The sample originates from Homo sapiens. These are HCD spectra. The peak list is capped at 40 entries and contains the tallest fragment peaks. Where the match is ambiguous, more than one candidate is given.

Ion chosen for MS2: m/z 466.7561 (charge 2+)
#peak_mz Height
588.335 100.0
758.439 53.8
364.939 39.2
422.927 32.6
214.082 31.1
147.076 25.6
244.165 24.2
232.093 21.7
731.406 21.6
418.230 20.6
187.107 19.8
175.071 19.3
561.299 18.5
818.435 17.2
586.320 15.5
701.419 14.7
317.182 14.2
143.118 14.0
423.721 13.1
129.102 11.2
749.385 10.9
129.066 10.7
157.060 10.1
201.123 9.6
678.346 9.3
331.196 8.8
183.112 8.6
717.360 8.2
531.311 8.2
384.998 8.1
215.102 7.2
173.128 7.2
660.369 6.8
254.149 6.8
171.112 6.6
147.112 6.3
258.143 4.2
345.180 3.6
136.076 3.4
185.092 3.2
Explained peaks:
mz,ion
147.11,y1
244.17,y2
331.20,y3
418.23,y4
531.31,y5
588.34,y6
701.42,y7
758.44,y8
175.07,b2
232.09,b3
345.18,b4
129.10,y1-H2O
157.06,b2-H2O
214.08,b3-H2O
147.08,a2
317.18,a4
143.12,internal GL-CO
171.11,internal GL
173.13,internal IS-CO
183.11,internal IS-H2O
185.09,internal SP
201.12,internal IS
258.14,internal SGL
Rank 1: SSGLGISSPK
Confidence in the match: firm
Modified residues: none
Formula: C39H69N11O15
Mass error: +0.2 ppm
From protein: Oxidative stress-responsive serine-rich protein 1 (OSER1, Q9NX31)
Location: 118-127
Observed mass: 931.498 Da
Residues whose order the peaks leave open: none